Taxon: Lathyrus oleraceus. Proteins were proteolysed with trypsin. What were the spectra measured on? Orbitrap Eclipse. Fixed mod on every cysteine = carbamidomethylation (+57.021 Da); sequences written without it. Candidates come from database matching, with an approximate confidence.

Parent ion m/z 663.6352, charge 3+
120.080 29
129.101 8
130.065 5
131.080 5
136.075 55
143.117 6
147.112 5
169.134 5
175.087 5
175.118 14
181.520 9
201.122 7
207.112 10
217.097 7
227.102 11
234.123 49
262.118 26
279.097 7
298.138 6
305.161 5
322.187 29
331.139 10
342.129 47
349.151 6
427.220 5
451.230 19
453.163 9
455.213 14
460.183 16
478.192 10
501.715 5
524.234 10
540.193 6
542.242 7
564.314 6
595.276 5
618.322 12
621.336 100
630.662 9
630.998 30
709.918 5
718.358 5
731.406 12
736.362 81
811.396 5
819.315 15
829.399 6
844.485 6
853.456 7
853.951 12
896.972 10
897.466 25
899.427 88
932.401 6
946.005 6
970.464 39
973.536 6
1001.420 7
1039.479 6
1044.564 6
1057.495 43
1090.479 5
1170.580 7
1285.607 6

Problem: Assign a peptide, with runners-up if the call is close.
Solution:
- NFSEPEDLSAYDGLEFR (0.99)

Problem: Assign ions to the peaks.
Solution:
  120.080 immonium F
  136.075 immonium Y
  175.118 y(1)
  201.122 int LS
  227.102 int EP
  234.123 a(2)
  262.118 b(2)
  279.097 int YD
  305.161 y(2)-17
  322.187 y(2)
  331.139 b(3)-18
  342.129 int PED
  349.151 b(3)
  451.230 y(3)
  455.213 int PEDL
  460.183 b(4)-18
  478.192 b(4)
  542.242 int PEDLS
  564.314 y(4)
  621.336 y(5)
  718.358 y(6)-18
  736.362 y(6)
  819.315 b(7)
  899.427 y(7)
  932.401 b(8)
  970.464 y(8)
  1001.420 b(9)-18
  1039.479 y(9)-18
  1057.495 y(9)
  1170.580 y(10)
  1285.607 y(11)

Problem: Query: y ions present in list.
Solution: y1, y2, y3, y4, y5, y6, y7, y8, y9, y10 and y11.

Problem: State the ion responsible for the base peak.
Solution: The m/z 621.336 peak is y(5), meaning the last 5 residues (GLEFR), charge 1+.

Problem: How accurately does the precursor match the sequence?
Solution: The expected m/z is 663.6339, making the error +1.9 ppm.